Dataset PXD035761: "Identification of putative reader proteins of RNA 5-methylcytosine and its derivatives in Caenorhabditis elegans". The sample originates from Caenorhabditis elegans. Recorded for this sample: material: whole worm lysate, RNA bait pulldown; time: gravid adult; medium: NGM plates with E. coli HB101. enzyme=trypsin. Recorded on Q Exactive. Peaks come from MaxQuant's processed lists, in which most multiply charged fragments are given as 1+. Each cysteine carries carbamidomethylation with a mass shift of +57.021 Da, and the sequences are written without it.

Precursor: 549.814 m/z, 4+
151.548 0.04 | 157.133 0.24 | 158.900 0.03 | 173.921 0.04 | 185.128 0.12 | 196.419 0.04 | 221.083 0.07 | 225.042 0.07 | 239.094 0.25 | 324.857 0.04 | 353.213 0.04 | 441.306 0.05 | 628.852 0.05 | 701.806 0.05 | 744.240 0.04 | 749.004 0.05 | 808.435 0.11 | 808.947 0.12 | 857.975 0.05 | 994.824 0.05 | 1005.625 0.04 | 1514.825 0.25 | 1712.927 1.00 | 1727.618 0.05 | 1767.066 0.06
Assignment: ALVSLPTGAGIRLSIAEERDK
Estimated probability: 60%
Neutral mass: 2195.227 Da
Labelled peaks:
mz,ion
157.13,a2
185.13,b2
353.21,b4-H2O
808.44,y15++
1514.83,y14
1712.93,y16